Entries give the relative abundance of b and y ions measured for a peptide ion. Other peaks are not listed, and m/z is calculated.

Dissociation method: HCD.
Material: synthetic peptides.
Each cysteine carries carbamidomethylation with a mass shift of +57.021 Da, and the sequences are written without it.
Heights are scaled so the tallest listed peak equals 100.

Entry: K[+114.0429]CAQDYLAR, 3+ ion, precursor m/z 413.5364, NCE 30
175.119=45% = y1,
237.610=6% = b3²⁺,
246.156=67% = y2,
359.240=100% = y3,
383.198=6% = y6²⁺,
403.176=26% = b2,
474.213=18% = b3,
522.303=51% = y4,
602.271=8% = b4,
637.330=52% = y5,
717.298=26% = b5,
765.389=9% = y6

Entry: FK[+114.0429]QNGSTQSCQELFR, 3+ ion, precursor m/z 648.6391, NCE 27
175.119=17% = y1,
322.187=27% = y2,
345.172=3% = b5²⁺,
346.690=3% = y5²⁺,
390.214=11% = b2,
426.705=11% = y6²⁺,
435.271=19% = y3,
439.212=3% = b7²⁺,
470.221=6% = y7²⁺,
503.241=4% = b8²⁺,
518.272=11% = b3,
534.251=5% = y8²⁺,
546.757=5% = b9²⁺,
564.314=27% = y4,
584.774=4% = y9²⁺,
632.315=8% = b4,
689.337=15% = b5,
692.373=38% = y5,
776.369=16% = b6,
852.403=44% = y6,
877.416=12% = b7,
939.435=100% = y7,
1005.475=7% = b8,
1067.494=23% = y8,
1092.507=4% = b9,
1168.542=10% = y9

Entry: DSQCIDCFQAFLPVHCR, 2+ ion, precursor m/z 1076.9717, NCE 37
175.119=16% = y1,
203.066=4% = b2,
331.125=13% = b3,
335.150=16% = y2,
472.209=24% = y3,
491.155=19% = b4,
571.277=5% = y4,
668.330=100% = y5,
719.266=4% = b6,
781.414=26% = y6,
928.482=26% = y7,
999.519=32% = y8,
1127.578=25% = y9,
1274.646=16% = y10,
1434.677=17% = y11,
1549.704=24% = y12,
1662.788=7% = y13,
1822.819=5% = y14